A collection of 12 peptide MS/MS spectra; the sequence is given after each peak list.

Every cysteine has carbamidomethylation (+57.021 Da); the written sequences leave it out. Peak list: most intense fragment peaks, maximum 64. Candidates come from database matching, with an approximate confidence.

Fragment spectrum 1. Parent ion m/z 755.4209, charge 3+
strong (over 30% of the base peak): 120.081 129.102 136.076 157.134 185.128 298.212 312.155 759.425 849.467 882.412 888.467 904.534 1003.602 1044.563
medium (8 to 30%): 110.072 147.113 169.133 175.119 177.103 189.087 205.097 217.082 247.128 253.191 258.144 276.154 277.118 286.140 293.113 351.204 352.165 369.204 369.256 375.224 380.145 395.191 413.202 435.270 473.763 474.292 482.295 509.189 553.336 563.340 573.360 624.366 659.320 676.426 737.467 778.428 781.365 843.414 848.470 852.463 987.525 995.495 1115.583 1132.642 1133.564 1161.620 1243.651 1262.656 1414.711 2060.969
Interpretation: ALIAPASLIANNAGVEGEVVVEK [confident]
Protein match: RuBisCO large subunit-binding protein subunit alpha, chloroplastic (LOC100846575, I1IW31)
Fragment matches: y1 = 147.113; y2 = 276.154; y3 = 375.224; y4 = 474.292; y5 = 573.360; y7 = 759.425; y8 = 888.467; y9 = 987.525; y10 = 1044.563; y11 = 1115.583; y14 = 1414.711; b2 = 185.128; b3 = 298.212; b4 = 369.256; b7 = 624.366; b8 = 737.467; y1-18 = 129.102; y2-18 = 258.144; b12-17 = 1132.642; a2 = 157.134; internal GVE = 286.140; internal PASLI = 482.295; internal PASLIA = 553.336

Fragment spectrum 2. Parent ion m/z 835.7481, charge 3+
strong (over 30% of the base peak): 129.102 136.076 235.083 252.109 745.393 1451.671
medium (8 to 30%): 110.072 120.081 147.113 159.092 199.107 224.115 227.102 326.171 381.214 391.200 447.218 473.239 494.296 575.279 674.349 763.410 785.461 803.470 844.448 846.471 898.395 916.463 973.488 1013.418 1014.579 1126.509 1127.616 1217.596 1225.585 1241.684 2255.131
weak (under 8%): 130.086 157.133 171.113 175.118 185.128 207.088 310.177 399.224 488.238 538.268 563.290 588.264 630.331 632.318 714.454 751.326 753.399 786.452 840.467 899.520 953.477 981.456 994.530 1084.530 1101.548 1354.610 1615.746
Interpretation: NHPTLSIKYPEVIDFYDYYK [confident]
Protein match: glutamate synthase (ferredoxin) (LOC100827937, I1GRK9)
Fragment matches: y1 = 147.113; y2 = 310.177; y3 = 473.239; y4 = 588.264; y5 = 751.326; y6 = 898.395; y7 = 1013.418; y8 = 1126.509; y9 = 1225.585; y10 = 1354.610; y11 = 1451.671; b2 = 252.109; b5 = 563.290; b7 = 763.410; y1-18 = 129.102; y1-17 = 130.086; b2-17 = 235.083; b6-18 = 632.318; b7-18 = 745.393; a2 = 224.115; internal PT-28 = 171.113; internal PT = 199.107; internal PE = 227.102; internal PEV = 326.171; internal PTLS = 399.224; imm(H) = 110.072; imm(F) = 120.081; imm(Y) = 136.076

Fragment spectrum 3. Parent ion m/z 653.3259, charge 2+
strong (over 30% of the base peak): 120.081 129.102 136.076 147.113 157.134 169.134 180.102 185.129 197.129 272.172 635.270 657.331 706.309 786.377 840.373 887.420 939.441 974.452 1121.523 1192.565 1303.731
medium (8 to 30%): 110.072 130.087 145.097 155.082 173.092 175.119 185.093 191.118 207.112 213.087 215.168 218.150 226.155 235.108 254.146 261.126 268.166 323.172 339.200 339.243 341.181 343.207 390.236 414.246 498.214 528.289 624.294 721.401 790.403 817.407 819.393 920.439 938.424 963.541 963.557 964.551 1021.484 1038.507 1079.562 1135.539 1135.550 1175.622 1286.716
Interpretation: IAFSTEENAAPR [confident]
Protein match: Sec16 Sec23-binding domain-containing protein (LOC100831214, A0A0Q3KUN7)
Fragment matches: y1 = 175.119; y2 = 272.172; y3 = 343.207; y4 = 414.246; y5 = 528.289; y6 = 657.331; y7 = 786.377; y8 = 887.420; y9 = 974.452; y10 = 1121.523; y11 = 1192.565; b2 = 185.129; a2 = 157.134; imm(F) = 120.081

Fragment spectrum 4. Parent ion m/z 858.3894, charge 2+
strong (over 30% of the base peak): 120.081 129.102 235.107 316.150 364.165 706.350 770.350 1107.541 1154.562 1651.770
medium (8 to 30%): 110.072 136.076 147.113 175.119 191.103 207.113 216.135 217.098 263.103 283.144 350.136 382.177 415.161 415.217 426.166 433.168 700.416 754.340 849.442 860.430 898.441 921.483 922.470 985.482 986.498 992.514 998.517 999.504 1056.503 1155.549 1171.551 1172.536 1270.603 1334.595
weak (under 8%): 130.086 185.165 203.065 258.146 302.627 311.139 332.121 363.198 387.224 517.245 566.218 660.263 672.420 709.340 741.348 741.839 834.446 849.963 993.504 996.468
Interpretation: FSFYDASKPM(ox)YTSR [confident]
Protein match: Glucose-1-phosphate adenylyltransferase (LOC100839765, I1GNL6)
Fragment matches: y1 = 175.119; y3 = 363.198; y6 = 770.350; y7 = 898.441; y8 = 985.482; y9 = 1056.503; y10 = 1171.551; y11 = 1334.595; y12^2 = 741.348; b2 = 235.107; b3 = 382.177; b5 = 660.263; y6-64 = 706.350; y7-64 = 834.446; y8-64 = 921.483; y9-64 = 992.514; y10-64 = 1107.541; y11-64 = 1270.603; y12-64^2 = 709.340; b2-18 = 217.098; b3-18 = 364.165; a2 = 207.113; internal YDA = 350.136; internal FYD = 426.166; imm(F) = 120.081; imm(Y) = 136.076

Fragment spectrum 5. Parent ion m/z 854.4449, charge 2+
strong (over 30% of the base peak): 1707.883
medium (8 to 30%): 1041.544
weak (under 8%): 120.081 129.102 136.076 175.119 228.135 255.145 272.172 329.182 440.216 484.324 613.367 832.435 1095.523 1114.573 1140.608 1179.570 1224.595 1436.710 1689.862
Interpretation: INTYANFRDEVLPR [probable]
Fragment matches: y1 = 175.119; y2 = 272.172; y4 = 484.324; y5 = 613.367; b2 = 228.135; b3 = 329.182; b9 = 1095.523; b12 = 1436.710; y2-17 = 255.145; precursor = 1707.883; imm(F) = 120.081; imm(Y) = 136.076

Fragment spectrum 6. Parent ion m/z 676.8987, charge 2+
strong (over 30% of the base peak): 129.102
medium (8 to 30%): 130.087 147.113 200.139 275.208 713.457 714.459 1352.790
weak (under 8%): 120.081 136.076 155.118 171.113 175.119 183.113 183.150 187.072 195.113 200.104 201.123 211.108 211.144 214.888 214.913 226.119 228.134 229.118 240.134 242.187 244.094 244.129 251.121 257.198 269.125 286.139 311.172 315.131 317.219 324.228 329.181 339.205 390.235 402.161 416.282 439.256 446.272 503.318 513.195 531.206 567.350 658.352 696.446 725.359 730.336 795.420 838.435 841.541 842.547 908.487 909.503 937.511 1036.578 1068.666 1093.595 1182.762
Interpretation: ERPINDLVVGLK [probable]
Protein match: 3-phosphoshikimate 1-carboxyvinyltransferase (LOC100837810, I1H1V3)
Fragment matches: y1 = 147.113; y3 = 317.219; y4 = 416.282; b6 = 725.359; b7 = 838.435; b8 = 937.511; b9 = 1036.578; b10 = 1093.595; y1-18 = 129.102; y1-17 = 130.087; y2-18 = 242.187; b2-17 = 269.125; precursor = 1352.790

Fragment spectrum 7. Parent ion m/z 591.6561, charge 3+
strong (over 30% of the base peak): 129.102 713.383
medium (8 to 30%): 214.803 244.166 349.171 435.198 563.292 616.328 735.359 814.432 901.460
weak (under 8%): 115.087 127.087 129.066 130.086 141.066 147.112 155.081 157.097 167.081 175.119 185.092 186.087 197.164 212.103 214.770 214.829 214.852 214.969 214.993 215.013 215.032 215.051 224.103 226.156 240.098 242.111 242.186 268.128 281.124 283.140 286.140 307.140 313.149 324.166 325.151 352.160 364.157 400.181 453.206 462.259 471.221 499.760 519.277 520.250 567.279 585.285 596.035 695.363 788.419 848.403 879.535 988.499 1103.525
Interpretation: KLVNSKDGPVSFEQPK [probable]
Protein match: Ribulose bisphosphate carboxylase/oxygenase activase, chloroplastic (LOC100836073, I1IJ15)
Fragment matches: y1 = 147.112; y2 = 244.166; y6 = 735.359; y9 = 988.499; y10 = 1103.525; y11^2 = 616.328; b2 = 242.186; y1-18 = 129.102; y1-17 = 130.086; y2-18 = 226.156; y15-17^2 = 814.432

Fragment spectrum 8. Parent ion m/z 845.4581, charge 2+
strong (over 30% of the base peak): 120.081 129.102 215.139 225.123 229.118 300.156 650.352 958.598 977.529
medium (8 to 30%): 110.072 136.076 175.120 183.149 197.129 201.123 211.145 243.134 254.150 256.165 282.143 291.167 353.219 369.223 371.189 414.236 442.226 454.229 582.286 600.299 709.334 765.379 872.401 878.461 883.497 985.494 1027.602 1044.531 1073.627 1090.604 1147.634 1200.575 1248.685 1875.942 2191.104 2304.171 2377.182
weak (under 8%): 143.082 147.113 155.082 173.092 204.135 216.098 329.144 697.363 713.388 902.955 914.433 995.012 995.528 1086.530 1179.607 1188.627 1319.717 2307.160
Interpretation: DIAAATGIVLDPVYSGK [confident]
Fragment matches: y1 = 147.113; y2 = 204.135; y3 = 291.167; y4 = 454.229; y6 = 650.352; y7 = 765.379; y8 = 878.461; y9 = 977.529; y11 = 1147.634; y12 = 1248.685; y13 = 1319.717; b2 = 229.118; b3 = 300.156; b4 = 371.189; b5 = 442.226; b7 = 600.299; b8 = 713.388; y1-18 = 129.102; b3-18 = 282.143; b7-18 = 582.286; a2 = 201.123; a5 = 414.236; internal AA = 143.082; internal AT-18 = 155.082; internal AT = 173.092; internal PV = 197.129; internal IAA = 256.165; imm(Y) = 136.076

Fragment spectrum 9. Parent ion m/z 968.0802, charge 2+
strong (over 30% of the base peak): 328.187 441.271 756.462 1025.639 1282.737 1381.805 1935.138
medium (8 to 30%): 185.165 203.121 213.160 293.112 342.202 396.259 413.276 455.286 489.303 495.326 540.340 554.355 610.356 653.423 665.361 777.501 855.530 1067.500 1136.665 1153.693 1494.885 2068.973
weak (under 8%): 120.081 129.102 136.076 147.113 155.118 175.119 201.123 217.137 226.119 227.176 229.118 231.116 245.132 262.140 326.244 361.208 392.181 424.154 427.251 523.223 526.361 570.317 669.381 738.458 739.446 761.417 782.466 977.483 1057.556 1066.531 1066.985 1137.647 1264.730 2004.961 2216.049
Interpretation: IVDILVEQGIVPGIKVDK [confident]
Protein match: Fructose-bisphosphate aldolase (LOC100836194, I1IN47)
Fragment matches: y1 = 147.113; y2 = 262.140; y3 = 361.208; y4 = 489.303; y7 = 756.462; y8 = 855.530; y10 = 1025.639; y11 = 1153.693; y12 = 1282.737; y13 = 1381.805; y14 = 1494.885; b2 = 213.160; b3 = 328.187; b4 = 441.271; b5 = 554.355; b6 = 653.423; b7 = 782.466; y1-18 = 129.102; y7-18 = 738.458; y11-17 = 1136.665; y12-18 = 1264.730; a2 = 185.165; a4 = 413.276; a5 = 526.361; internal DI-28 = 201.123; internal IL = 227.176; internal DI = 229.118; internal ILV = 326.244; internal DIL = 342.202; internal PGIK = 396.259; internal ILVE = 455.286; internal PGIKV = 495.326; internal PGIKVD = 610.356

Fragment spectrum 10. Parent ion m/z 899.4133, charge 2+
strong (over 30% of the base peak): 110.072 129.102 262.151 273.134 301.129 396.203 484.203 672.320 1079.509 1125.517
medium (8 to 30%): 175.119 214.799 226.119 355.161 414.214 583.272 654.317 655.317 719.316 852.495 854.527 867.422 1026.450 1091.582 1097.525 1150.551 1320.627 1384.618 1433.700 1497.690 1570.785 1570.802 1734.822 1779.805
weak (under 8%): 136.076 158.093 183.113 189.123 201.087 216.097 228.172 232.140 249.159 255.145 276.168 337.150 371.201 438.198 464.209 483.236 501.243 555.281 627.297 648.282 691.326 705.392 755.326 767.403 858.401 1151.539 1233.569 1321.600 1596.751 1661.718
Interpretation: HYLSM(ox)APGGLGAYSDSR [confident]
Protein match: Alanine aminotransferase 2 (BRADI_1g59220v3, A0A2K2DSF5)
Fragment matches: y1 = 175.119; y2 = 262.151; y4 = 464.209; y7 = 755.326; y11 = 1079.509; y12 = 1150.551; y14 = 1384.618; y15 = 1497.690; b2 = 301.129; b3 = 414.214; b4 = 501.243; b5 = 648.282; b6 = 719.316; y1-17 = 158.093; y15-64 = 1433.700; b3-18 = 396.203; b4-18 = 483.236; b6-64 = 655.317; a2 = 273.134; a6 = 691.326; internal APG = 226.119; imm(H) = 110.072; imm(Y) = 136.076

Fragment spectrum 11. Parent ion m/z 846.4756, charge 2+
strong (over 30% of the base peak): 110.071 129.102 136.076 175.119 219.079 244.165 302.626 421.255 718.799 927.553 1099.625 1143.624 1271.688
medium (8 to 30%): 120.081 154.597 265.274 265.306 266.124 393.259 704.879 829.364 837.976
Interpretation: LGLHQTDSPVVGIISR [probable]
Protein match: starch synthase (LOC100825259, I1J204)
Fragment matches: y1 = 175.119; y9 = 927.553; y11 = 1143.624; y12 = 1271.688; y13^2 = 704.879; b4 = 421.255; a4 = 393.259; precursor-17^2 = 837.976; internal HQ = 266.124; imm(H) = 110.071

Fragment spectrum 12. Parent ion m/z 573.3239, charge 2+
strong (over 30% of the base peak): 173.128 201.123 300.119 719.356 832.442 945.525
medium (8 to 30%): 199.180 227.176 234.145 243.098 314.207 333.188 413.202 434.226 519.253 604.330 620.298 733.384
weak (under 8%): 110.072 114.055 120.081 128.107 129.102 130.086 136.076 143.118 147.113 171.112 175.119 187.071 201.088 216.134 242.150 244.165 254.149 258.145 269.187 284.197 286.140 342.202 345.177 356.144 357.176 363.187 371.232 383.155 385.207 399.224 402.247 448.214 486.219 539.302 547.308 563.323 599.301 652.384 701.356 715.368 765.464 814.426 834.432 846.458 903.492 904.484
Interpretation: SLILDGLAESK [confident]
Protein match: peptidylprolyl isomerase (LOC100824311, I1I6Q4)
Fragment matches: y1 = 147.113; y2 = 234.145; y3 = 363.187; y4 = 434.226; y5 = 547.308; y6 = 604.330; y7 = 719.356; y8 = 832.442; y9 = 945.525; b2 = 201.123; b3 = 314.207; y1-18 = 129.102; y1-17 = 130.086; y2-18 = 216.134; y3-18 = 345.177; y8-18 = 814.426; a2 = 173.128; internal GL-28 = 143.118; internal GL = 171.112; internal LI-28 = 199.180; internal AE = 201.088; internal LI = 227.176; internal GLA = 242.150; internal LDG = 286.140; internal ILD = 342.202; internal DGLA = 357.176; internal ILDG = 399.224

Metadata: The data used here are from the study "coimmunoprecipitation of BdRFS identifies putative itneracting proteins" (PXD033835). Sample: Brachypodium distachyon. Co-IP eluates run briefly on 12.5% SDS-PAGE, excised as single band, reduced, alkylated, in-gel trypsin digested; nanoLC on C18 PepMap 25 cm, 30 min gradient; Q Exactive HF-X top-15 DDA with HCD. Protein cleavage by trypsin. These are deconvoluted peaks, so an ion of higher charge, the precursor included, can appear at its 1+ m/z.